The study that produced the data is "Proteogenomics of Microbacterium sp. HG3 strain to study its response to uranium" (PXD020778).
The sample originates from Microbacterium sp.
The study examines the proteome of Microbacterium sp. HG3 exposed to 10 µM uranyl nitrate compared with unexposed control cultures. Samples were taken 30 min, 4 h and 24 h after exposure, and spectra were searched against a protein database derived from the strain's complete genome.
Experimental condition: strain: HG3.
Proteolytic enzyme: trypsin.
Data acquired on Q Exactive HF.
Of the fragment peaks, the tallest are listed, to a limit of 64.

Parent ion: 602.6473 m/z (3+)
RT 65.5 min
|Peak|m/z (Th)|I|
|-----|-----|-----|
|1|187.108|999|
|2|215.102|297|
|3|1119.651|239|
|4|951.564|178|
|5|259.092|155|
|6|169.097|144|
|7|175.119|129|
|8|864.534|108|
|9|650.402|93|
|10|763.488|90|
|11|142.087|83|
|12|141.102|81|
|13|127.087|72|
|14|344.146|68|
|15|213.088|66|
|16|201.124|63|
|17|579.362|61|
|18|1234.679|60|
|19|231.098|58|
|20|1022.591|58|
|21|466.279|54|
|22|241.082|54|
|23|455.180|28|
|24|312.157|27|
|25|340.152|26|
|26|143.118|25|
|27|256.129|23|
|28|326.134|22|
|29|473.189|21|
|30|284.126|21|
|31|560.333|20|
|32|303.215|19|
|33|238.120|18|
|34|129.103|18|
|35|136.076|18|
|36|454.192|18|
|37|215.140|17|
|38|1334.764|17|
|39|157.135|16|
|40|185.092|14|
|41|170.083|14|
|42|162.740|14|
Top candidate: DVEEVDPASTLALYKR
Estimated confidence: firm
PTMs: none; Molecular formula: C79H128N20O28; Monoisotopic mass: 1804.9207 Da; Precursor error: -0.3 ppm; Explained intensity: 90%; Backbone bonds with an ion: 14 of 15; Neutral mass: 1804.920 Da; Order taken from the database: D1-V2
Annotated peaks:
ion	m/z
imm(Y)	136.076
int. PA-CO	141.102
int. PA	169.097
y1	175.119
int. DP-CO	185.092
a2	187.108
int. DP	213.088
b2	215.102
int. TL	215.140
int. EE-CO	231.098
int. PAS-H2O	238.120
int. EE-H2O	241.082
int. PAS	256.129
int. EE	259.092
int. DPA	284.126
y2	303.215
int. VDP	312.157
b3-H2O	326.134
b3	344.146
b4-H2O	455.180
y3	466.279
b4	473.189
y10 2+	560.333
y4	579.362
y5	650.402
y6	763.488
y7	864.534
y8	951.564
y9	1022.591
y10	1119.651
y11	1234.679